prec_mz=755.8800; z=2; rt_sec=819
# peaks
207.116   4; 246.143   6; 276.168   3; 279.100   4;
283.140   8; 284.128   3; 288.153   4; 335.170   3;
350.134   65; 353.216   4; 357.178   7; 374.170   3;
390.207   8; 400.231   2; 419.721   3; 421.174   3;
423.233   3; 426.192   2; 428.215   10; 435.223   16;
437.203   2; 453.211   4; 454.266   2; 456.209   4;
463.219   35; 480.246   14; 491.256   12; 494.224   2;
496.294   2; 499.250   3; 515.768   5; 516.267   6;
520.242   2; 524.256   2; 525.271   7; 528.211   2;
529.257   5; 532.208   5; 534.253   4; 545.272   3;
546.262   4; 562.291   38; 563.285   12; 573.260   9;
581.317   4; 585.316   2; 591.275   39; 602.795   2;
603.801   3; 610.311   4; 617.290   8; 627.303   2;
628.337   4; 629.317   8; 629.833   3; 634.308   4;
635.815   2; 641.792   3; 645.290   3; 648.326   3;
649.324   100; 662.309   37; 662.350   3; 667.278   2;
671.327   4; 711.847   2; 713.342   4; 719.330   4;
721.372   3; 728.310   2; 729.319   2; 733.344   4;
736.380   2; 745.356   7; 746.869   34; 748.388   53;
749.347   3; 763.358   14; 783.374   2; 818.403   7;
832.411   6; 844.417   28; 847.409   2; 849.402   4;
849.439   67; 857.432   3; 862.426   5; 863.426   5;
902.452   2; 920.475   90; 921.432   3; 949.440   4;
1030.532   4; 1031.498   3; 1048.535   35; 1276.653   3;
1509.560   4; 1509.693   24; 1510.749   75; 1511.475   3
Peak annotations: [(276.168, "y2"), (288.153, "internal-TVS"), (350.134, "b3"), (357.178, "internal-DLQ"), (390.207, "y3"), (428.215, "internal-DLQA"), (435.223, "a4"), (463.219, "b4"), (491.256, "y4"), (515.768, "y10-18^2"), (516.267, "y10-18^2+i"), (520.242, "internal-YDLQ"), (562.291, "y5"), (573.260, "b5-18"), (581.317, "y11^2"), (591.275, "b5"), (645.290, "b6-17"), (649.324, "y6"), (662.309, "b6"), (711.847, "y13-17^2"), (745.356, "b7-18"), (746.869, "parent-18^2"), (748.388, "y7"), (763.358, "b7"), (832.411, "y8-17"), (844.417, "b8-18"), (849.439, "y8"), (862.426, "b8"), (863.426, "b8+i"), (920.475, "y9"), (1030.532, "y10-18"), (1048.535, "y10"), (1276.653, "y12"), (1510.749, "parent")]
Shortlist:
#1 AYDLQATVSATNTR - 85%
#2 AYDIQATVSATNTR - 15%
Elemental formula: C63H103N19O24; Precursor error: +2.1 ppm; Intensity explained: 75%; Backbone bonds with an ion: 11 of 13; Protein match: Uncharacterized protein (Amuc_1828, B2UN35); Position in protein: 672-685; Species: Akkermansia muciniphila; Precursor neutral mass: 1509.745 Da

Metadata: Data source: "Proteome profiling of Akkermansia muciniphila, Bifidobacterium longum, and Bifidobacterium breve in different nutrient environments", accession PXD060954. The sample material stems from Akkermansia muciniphila ATCC BAA-835. Peptides were produced with trypsin as the protease. Source instrument: timsTOF Pro.